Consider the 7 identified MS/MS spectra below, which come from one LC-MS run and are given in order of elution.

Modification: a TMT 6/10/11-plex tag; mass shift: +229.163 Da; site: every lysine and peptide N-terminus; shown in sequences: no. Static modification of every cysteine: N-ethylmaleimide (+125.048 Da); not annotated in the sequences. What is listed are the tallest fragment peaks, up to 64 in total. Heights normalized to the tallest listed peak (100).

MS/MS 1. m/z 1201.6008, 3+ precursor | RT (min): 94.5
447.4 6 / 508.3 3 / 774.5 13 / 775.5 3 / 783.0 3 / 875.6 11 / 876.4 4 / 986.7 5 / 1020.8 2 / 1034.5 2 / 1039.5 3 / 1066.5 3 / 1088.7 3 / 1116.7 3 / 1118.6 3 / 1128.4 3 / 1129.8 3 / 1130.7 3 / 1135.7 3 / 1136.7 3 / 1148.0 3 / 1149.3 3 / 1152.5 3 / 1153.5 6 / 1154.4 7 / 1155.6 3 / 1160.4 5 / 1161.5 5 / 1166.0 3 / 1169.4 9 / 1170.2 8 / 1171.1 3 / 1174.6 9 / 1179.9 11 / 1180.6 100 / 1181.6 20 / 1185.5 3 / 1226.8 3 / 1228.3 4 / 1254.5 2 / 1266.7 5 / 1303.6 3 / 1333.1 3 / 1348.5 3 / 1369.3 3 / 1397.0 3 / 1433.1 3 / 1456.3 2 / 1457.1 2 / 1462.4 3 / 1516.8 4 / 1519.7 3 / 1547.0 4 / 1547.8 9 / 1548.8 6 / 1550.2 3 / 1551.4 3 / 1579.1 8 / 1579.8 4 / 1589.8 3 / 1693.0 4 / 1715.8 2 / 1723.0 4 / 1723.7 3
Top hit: YDATMVEINPM(ox)VEDSDGKVLCMDAK
Certainty: 90%
Identified fragments:
447.4 6 y2 / 508.3 3 b2 / 774.5 13 y9^2 / 775.5 3 n/a / 783.0 3 n/a / 875.6 11 y11^2 / 876.4 4 n/a / 986.7 5 n/a / 1020.8 2 n/a / 1034.5 2 y6 / 1039.5 3 b7 / 1066.5 3 n/a / 1088.7 3 n/a / 1116.7 3 y7-NH3 / 1118.6 3 n/a / 1128.4 3 n/a / 1129.8 3 n/a / 1130.7 3 n/a / 1135.7 3 n/a / 1136.7 3 n/a / 1148.0 3 n/a / 1149.3 3 n/a / 1152.5 3 b8 / 1153.5 6 n/a / 1154.4 7 n/a / 1155.6 3 n/a / 1160.4 5 n/a / 1161.5 5 n/a / 1166.0 3 n/a / 1169.4 9 y16^2 / 1170.2 8 n/a / 1171.1 3 n/a / 1174.6 9 n/a / 1179.9 11 n/a / 1180.6 100 n/a / 1181.6 20 n/a / 1185.5 3 n/a / 1226.8 3 n/a / 1228.3 4 n/a / 1254.5 2 n/a / 1266.7 5 b9 / 1303.6 3 n/a / 1333.1 3 n/a / 1348.5 3 n/a / 1369.3 3 n/a / 1397.0 3 y20^2 / 1433.1 3 n/a / 1456.3 2 n/a / 1457.1 2 n/a / 1462.4 3 y21^2 / 1516.8 4 n/a / 1519.7 3 n/a / 1547.0 4 n/a / 1547.8 9 y9 / 1548.8 6 y9 isotope / 1550.2 3 n/a / 1551.4 3 n/a / 1579.1 8 b23^2 / 1579.8 4 n/a / 1589.8 3 n/a / 1693.0 4 n/a / 1715.8 2 n/a / 1723.0 4 n/a / 1723.7 3 n/a

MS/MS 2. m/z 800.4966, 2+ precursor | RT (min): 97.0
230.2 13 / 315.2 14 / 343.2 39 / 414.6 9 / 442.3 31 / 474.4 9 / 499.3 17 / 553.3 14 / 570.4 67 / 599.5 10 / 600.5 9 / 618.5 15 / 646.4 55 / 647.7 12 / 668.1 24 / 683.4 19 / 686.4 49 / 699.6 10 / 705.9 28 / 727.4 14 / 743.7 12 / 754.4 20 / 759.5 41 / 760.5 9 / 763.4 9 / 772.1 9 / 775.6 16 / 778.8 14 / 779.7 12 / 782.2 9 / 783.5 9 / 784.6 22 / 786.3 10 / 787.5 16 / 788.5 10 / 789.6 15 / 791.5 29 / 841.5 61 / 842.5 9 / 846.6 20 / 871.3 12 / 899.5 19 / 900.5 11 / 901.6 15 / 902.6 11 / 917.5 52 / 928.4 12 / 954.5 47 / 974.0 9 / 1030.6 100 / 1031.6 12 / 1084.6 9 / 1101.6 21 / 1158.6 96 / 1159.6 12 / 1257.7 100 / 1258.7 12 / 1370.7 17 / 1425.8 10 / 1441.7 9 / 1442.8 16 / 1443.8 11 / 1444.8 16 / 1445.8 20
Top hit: LVGFISAIPANIR
Certainty: 99%
Identified fragments:
230.2 13 n/a / 315.2 14 a1 / 343.2 39 b1 / 414.6 9 n/a / 442.3 31 b2 / 474.4 9 n/a / 499.3 17 b3 / 553.3 14 y5-NH3 / 570.4 67 y5 / 599.5 10 n/a / 600.5 9 n/a / 618.5 15 a4 / 646.4 55 b4 / 647.7 12 n/a / 668.1 24 n/a / 683.4 19 y6 / 686.4 49 n/a / 699.6 10 n/a / 705.9 28 n/a / 727.4 14 n/a / 743.7 12 n/a / 754.4 20 y7 / 759.5 41 b5 / 760.5 9 b5 isotope / 763.4 9 n/a / 772.1 9 n/a / 775.6 16 n/a / 778.8 14 n/a / 779.7 12 n/a / 782.2 9 n/a / 783.5 9 n/a / 784.6 22 n/a / 786.3 10 n/a / 787.5 16 n/a / 788.5 10 n/a / 789.6 15 n/a / 791.5 29 prec-H2O^2 / 841.5 61 y8 / 842.5 9 y8 isotope / 846.6 20 b6 / 871.3 12 n/a / 899.5 19 b7-H2O / 900.5 11 b7-H2O isotope / 901.6 15 n/a / 902.6 11 n/a / 917.5 52 b7 / 928.4 12 n/a / 954.5 47 y9 / 974.0 9 n/a / 1030.6 100 b8 / 1031.6 12 b8 isotope / 1084.6 9 y10-NH3 / 1101.6 21 y10 / 1158.6 96 y11 / 1159.6 12 y11 isotope / 1257.7 100 y12 / 1258.7 12 y12 isotope / 1370.7 17 n/a / 1425.8 10 b12 / 1441.7 9 n/a / 1442.8 16 n/a / 1443.8 11 n/a / 1444.8 16 n/a / 1445.8 20 n/a

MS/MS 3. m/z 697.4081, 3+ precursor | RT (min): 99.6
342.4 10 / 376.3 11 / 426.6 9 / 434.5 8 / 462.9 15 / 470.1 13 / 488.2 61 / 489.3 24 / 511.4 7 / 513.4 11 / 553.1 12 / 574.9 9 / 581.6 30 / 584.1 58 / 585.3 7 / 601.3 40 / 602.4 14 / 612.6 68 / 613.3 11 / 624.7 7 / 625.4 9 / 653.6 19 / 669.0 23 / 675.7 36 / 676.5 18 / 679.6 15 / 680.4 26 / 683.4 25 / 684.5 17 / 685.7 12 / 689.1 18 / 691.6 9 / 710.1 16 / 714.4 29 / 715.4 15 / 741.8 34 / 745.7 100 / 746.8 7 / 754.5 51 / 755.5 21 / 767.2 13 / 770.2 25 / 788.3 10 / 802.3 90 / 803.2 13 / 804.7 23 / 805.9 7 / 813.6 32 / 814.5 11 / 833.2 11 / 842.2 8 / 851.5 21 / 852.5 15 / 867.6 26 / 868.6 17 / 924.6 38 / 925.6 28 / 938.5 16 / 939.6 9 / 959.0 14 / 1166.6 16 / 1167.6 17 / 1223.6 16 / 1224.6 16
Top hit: LAVVAALGPMSHLLPSER
Certainty: 99%
Identified fragments:
342.4 10 n/a / 376.3 11 n/a / 426.6 9 n/a / 434.5 8 n/a / 462.9 15 n/a / 470.1 13 n/a / 488.2 61 y4 / 489.3 24 y4 isotope / 511.4 7 b9^2 / 513.4 11 b3 / 553.1 12 n/a / 574.9 9 y10-H2O^2 / 581.6 30 n/a / 584.1 58 y10^2 / 585.3 7 n/a / 601.3 40 y5 / 602.4 14 y5 isotope / 612.6 68 y11^2 / 613.3 11 n/a / 624.7 7 n/a / 625.4 9 n/a / 653.6 19 n/a / 669.0 23 y12^2 / 675.7 36 n/a / 676.5 18 n/a / 679.6 15 n/a / 680.4 26 n/a / 683.4 25 b5 / 684.5 17 n/a / 685.7 12 n/a / 689.1 18 b12^2 / 691.6 9 prec-H2O^3 / 710.1 16 n/a / 714.4 29 y6 / 715.4 15 y6 isotope / 741.8 34 n/a / 745.7 100 b13^2 / 746.8 7 n/a / 754.5 51 b6 / 755.5 21 b6 isotope / 767.2 13 n/a / 770.2 25 n/a / 788.3 10 n/a / 802.3 90 b14^2 / 803.2 13 n/a / 804.7 23 n/a / 805.9 7 n/a / 813.6 32 n/a / 814.5 11 n/a / 833.2 11 n/a / 842.2 8 n/a / 851.5 21 y7 / 852.5 15 n/a / 867.6 26 b7 / 868.6 17 b7 isotope / 924.6 38 b8 / 925.6 28 b8 isotope / 938.5 16 y8 / 939.6 9 y8 isotope / 959.0 14 n/a / 1166.6 16 y10 / 1167.6 17 n/a / 1223.6 16 y11 / 1224.6 16 n/a

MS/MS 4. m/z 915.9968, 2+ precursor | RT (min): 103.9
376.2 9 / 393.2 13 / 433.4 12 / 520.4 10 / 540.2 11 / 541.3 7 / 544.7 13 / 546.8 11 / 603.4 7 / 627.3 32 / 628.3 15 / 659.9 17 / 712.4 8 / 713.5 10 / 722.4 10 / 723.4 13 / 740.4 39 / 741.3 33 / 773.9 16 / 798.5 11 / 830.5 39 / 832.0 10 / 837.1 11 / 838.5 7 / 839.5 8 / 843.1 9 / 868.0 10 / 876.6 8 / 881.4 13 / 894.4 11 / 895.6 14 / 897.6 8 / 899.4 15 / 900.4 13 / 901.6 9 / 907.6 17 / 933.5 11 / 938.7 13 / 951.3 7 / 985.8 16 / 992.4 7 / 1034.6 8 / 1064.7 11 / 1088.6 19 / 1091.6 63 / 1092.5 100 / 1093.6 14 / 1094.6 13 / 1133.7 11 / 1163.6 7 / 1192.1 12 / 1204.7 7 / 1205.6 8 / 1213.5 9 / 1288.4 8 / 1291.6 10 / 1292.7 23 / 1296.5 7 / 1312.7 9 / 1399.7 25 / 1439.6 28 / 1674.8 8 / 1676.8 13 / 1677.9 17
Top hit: YFSLPFCVGSK
Certainty: 95%
Identified fragments:
376.2 9 y1 / 393.2 13 b1 / 433.4 12 n/a / 520.4 10 y3 / 540.2 11 b2 / 541.3 7 n/a / 544.7 13 n/a / 546.8 11 n/a / 603.4 7 n/a / 627.3 32 b3 / 628.3 15 b3 isotope / 659.9 17 n/a / 712.4 8 a4 / 713.5 10 n/a / 722.4 10 b4-H2O / 723.4 13 n/a / 740.4 39 b4 / 741.3 33 n/a / 773.9 16 n/a / 798.5 11 n/a / 830.5 39 y5-NH3 / 832.0 10 n/a / 837.1 11 n/a / 838.5 7 n/a / 839.5 8 n/a / 843.1 9 n/a / 868.0 10 n/a / 876.6 8 n/a / 881.4 13 n/a / 894.4 11 n/a / 895.6 14 n/a / 897.6 8 n/a / 899.4 15 n/a / 900.4 13 n/a / 901.6 9 n/a / 907.6 17 n/a / 933.5 11 n/a / 938.7 13 n/a / 951.3 7 n/a / 985.8 16 n/a / 992.4 7 n/a / 1034.6 8 n/a / 1064.7 11 n/a / 1088.6 19 n/a / 1091.6 63 y7 / 1092.5 100 n/a / 1093.6 14 n/a / 1094.6 13 n/a / 1133.7 11 n/a / 1163.6 7 n/a / 1192.1 12 n/a / 1204.7 7 y8 / 1205.6 8 n/a / 1213.5 9 n/a / 1288.4 8 n/a / 1291.6 10 y9 / 1292.7 23 n/a / 1296.5 7 n/a / 1312.7 9 n/a / 1399.7 25 n/a / 1439.6 28 n/a / 1674.8 8 n/a / 1676.8 13 n/a / 1677.9 17 n/a

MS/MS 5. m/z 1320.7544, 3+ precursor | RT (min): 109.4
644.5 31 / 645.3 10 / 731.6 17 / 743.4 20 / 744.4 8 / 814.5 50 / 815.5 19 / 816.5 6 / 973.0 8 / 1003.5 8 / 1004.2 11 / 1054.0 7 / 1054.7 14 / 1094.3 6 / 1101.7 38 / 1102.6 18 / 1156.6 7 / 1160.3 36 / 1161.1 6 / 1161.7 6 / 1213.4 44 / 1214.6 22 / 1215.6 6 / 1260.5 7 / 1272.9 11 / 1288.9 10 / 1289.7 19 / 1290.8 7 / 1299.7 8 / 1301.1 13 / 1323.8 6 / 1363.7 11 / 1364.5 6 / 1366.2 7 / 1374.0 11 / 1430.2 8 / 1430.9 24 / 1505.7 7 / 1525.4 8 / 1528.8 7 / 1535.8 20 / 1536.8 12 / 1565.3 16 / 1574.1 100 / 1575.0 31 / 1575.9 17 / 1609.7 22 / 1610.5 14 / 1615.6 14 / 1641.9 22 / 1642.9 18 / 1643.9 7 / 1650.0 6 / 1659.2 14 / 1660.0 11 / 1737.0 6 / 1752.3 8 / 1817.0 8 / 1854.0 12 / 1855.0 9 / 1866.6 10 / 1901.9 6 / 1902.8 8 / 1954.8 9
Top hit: VEADVAPPQVQGDLKTPDLSVQLPSADLELK
Certainty: 99%
Identified fragments:
644.5 31 b4 / 645.3 10 b4 isotope / 731.6 17 y4 / 743.4 20 b5 / 744.4 8 b5 isotope / 814.5 50 b6 / 815.5 19 b6 isotope / 816.5 6 n/a / 973.0 8 n/a / 1003.5 8 b15^2 / 1004.2 11 n/a / 1054.0 7 b16^2 / 1054.7 14 n/a / 1094.3 6 n/a / 1101.7 38 y8 / 1102.6 18 n/a / 1156.6 7 y17^2 / 1160.3 36 b18^2 / 1161.1 6 n/a / 1161.7 6 n/a / 1213.4 44 y18^2 / 1214.6 22 n/a / 1215.6 6 n/a / 1260.5 7 b20^2 / 1272.9 11 n/a / 1288.9 10 n/a / 1289.7 19 n/a / 1290.8 7 n/a / 1299.7 8 y20^2 / 1301.1 13 b21-H2O^2 or b21-NH3^2 / 1323.8 6 n/a / 1363.7 11 b11 or y21^2 / 1364.5 6 n/a / 1366.2 7 n/a / 1374.0 11 b22^2 / 1430.2 8 b23^2 / 1430.9 24 n/a / 1505.7 7 n/a / 1525.4 8 y24^2 / 1528.8 7 y12 / 1535.8 20 b13 / 1536.8 12 b13 isotope / 1565.3 16 n/a / 1574.1 100 y25^2 / 1575.0 31 n/a / 1575.9 17 n/a / 1609.7 22 y26^2 / 1610.5 14 n/a / 1615.6 14 b27^2 / 1641.9 22 y13 / 1642.9 18 y13 isotope / 1643.9 7 n/a / 1650.0 6 y27-H2O^2 / 1659.2 14 y27^2 / 1660.0 11 n/a / 1737.0 6 n/a / 1752.3 8 y29^2 / 1817.0 8 n/a / 1854.0 12 y15 / 1855.0 9 y15 isotope / 1866.6 10 n/a / 1901.9 6 n/a / 1902.8 8 n/a / 1954.8 9 n/a

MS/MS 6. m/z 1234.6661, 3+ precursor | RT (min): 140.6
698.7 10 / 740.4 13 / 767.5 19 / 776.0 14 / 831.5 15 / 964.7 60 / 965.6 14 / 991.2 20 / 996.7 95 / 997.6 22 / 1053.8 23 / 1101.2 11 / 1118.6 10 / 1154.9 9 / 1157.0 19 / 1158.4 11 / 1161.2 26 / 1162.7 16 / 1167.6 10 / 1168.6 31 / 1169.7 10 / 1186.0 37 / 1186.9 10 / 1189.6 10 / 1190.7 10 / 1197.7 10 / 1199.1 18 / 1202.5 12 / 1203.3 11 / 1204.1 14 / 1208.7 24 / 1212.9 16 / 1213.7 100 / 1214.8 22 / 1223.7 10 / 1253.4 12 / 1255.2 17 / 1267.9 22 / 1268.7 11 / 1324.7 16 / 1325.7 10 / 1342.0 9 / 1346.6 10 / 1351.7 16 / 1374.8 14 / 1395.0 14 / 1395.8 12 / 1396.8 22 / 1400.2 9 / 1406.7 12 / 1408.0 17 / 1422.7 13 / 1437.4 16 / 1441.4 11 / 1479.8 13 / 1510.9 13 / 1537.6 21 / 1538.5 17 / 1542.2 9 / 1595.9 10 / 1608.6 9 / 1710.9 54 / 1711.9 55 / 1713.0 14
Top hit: VIQLGTLVDNLTVDPATGDILAGCHPNPM(ox)K
Certainty: 90%
Identified fragments:
698.7 10 n/a / 740.4 13 b5 / 767.5 19 n/a / 776.0 14 y11^2 / 831.5 15 y5 / 964.7 60 n/a / 965.6 14 n/a / 991.2 20 n/a / 996.7 95 y16^2 / 997.6 22 n/a / 1053.8 23 y17^2 or b8 / 1101.2 11 n/a / 1118.6 10 n/a / 1154.9 9 n/a / 1157.0 19 n/a / 1158.4 11 n/a / 1161.2 26 n/a / 1162.7 16 n/a / 1167.6 10 n/a / 1168.6 31 b9 / 1169.7 10 b9 isotope / 1186.0 37 n/a / 1186.9 10 n/a / 1189.6 10 b21^2 / 1190.7 10 n/a / 1197.7 10 n/a / 1199.1 18 n/a / 1202.5 12 n/a / 1203.3 11 n/a / 1204.1 14 n/a / 1208.7 24 n/a / 1212.9 16 n/a / 1213.7 100 n/a / 1214.8 22 n/a / 1223.7 10 n/a / 1253.4 12 y8 / 1255.2 17 n/a / 1267.9 22 y21^2 / 1268.7 11 n/a / 1324.7 16 y9 / 1325.7 10 y9 isotope / 1342.0 9 n/a / 1346.6 10 n/a / 1351.7 16 n/a / 1374.8 14 y23^2 / 1395.0 14 n/a / 1395.8 12 n/a / 1396.8 22 n/a / 1400.2 9 n/a / 1406.7 12 n/a / 1408.0 17 n/a / 1422.7 13 n/a / 1437.4 16 n/a / 1441.4 11 n/a / 1479.8 13 b12-NH3 / 1510.9 13 n/a / 1537.6 21 n/a / 1538.5 17 n/a / 1542.2 9 n/a / 1595.9 10 b13 / 1608.6 9 n/a / 1710.9 54 b14 / 1711.9 55 b14 isotope / 1713.0 14 n/a

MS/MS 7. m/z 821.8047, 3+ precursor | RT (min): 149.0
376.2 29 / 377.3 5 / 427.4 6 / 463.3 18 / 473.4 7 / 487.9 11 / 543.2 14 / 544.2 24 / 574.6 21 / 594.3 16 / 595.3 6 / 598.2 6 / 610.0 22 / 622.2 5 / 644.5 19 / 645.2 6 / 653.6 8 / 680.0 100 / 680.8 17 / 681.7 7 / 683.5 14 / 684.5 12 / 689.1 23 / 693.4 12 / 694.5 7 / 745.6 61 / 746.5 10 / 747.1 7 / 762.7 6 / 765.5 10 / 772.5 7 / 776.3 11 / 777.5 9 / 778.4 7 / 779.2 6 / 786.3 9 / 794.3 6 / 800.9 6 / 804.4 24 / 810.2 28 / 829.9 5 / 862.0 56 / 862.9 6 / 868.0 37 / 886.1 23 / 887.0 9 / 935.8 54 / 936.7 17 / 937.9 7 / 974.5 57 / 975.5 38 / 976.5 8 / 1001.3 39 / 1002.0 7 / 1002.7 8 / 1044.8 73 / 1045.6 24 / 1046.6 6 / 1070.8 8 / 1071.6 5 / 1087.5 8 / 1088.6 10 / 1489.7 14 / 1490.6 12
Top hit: YAICSALAASALPALVMSK
Certainty: 90%
Identified fragments:
376.2 29 y1 / 377.3 5 y1 isotope / 427.4 6 n/a / 463.3 18 y2 / 473.4 7 n/a / 487.9 11 y7^2 / 543.2 14 n/a / 544.2 24 y8^2 / 574.6 21 n/a / 594.3 16 y3 / 595.3 6 y3 isotope / 598.2 6 n/a / 610.0 22 b9^2 / 622.2 5 n/a / 644.5 19 b10-H2O^2 / 645.2 6 n/a / 653.6 8 b10^2 / 680.0 100 b11-H2O^2 / 680.8 17 n/a / 681.7 7 n/a / 683.5 14 n/a / 684.5 12 n/a / 689.1 23 b11^2 / 693.4 12 y4 / 694.5 7 n/a / 745.6 61 b12^2 / 746.5 10 n/a / 747.1 7 n/a / 762.7 6 n/a / 765.5 10 n/a / 772.5 7 n/a / 776.3 11 n/a / 777.5 9 n/a / 778.4 7 n/a / 779.2 6 n/a / 786.3 9 y14^2 / 794.3 6 n/a / 800.9 6 n/a / 804.4 24 n/a / 810.2 28 n/a / 829.9 5 y15^2 / 862.0 56 n/a / 862.9 6 n/a / 868.0 37 n/a / 886.1 23 b15^2 / 887.0 9 n/a / 935.8 54 b16^2 / 936.7 17 n/a / 937.9 7 n/a / 974.5 57 y7 / 975.5 38 y7 isotope / 976.5 8 n/a / 1001.3 39 b17^2 / 1002.0 7 n/a / 1002.7 8 n/a / 1044.8 73 b18^2 / 1045.6 24 n/a / 1046.6 6 n/a / 1070.8 8 n/a / 1071.6 5 n/a / 1087.5 8 y8 / 1088.6 10 n/a / 1489.7 14 b12 / 1490.6 12 b12 isotope

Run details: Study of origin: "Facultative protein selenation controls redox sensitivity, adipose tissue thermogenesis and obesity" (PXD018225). This one is from Mus musculus. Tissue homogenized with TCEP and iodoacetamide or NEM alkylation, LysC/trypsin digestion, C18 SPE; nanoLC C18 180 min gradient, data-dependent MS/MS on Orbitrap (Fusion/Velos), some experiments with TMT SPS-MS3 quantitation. enzyme=trypsin. Fragmentation by CID; spectra measured on LTQ Orbitrap Velos. The fragment scans are low resolution (about ±0.5 m/z).